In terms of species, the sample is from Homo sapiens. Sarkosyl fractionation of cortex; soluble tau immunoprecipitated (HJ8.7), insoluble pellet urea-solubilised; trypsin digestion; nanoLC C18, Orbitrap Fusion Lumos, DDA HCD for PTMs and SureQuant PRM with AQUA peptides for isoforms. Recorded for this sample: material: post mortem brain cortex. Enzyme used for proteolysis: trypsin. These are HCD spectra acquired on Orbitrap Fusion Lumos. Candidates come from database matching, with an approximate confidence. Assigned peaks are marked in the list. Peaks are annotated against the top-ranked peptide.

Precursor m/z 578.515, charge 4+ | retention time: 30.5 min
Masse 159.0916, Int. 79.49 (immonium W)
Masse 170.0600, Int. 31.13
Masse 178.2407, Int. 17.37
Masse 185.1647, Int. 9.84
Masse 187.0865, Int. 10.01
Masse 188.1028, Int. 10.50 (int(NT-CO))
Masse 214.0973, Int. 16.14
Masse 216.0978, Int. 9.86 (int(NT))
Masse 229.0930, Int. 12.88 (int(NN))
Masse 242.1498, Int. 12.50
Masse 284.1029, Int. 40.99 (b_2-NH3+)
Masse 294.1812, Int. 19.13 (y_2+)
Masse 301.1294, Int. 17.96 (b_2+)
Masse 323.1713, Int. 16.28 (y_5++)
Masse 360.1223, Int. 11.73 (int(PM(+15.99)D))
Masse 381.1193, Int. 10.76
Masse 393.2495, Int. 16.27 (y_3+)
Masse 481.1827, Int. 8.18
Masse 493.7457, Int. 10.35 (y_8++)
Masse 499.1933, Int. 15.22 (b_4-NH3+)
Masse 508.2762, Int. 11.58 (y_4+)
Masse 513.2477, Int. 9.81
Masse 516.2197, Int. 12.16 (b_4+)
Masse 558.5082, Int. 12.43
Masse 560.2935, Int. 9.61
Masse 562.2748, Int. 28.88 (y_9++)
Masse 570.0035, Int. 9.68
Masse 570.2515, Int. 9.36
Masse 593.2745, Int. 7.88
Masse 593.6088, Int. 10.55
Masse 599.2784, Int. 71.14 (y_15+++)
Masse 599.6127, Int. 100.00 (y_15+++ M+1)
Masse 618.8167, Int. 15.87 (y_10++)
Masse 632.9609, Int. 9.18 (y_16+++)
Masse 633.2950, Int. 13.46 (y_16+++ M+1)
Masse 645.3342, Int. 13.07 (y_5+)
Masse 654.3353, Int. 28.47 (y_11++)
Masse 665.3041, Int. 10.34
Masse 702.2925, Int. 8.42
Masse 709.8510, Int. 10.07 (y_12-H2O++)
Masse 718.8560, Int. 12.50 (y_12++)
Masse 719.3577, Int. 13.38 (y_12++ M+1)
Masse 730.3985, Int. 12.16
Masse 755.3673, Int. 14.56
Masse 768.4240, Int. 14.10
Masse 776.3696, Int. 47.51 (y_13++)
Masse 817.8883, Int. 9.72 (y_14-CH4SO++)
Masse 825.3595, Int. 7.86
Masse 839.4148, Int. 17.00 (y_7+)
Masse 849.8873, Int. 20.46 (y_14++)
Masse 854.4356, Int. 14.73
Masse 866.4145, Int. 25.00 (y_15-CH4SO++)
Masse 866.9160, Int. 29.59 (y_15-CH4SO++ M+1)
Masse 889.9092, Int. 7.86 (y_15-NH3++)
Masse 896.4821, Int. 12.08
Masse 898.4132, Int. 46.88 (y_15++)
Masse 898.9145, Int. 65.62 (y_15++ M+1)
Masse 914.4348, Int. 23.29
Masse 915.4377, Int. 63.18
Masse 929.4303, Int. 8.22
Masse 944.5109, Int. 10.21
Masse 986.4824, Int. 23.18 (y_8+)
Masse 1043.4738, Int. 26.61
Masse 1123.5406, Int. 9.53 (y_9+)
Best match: WNNTPM(+15.99)DEALHFGHHDVFK
Match confidence: very high
Not ruled out: none
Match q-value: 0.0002; Source protein: Glutaminase kidney isoform, mitochondrial (GLS, O94925); Location: 619-637; Precursor neutral mass: 2310.031 Da; Order taken from the database: W1-N2, G13-H14, F18-K19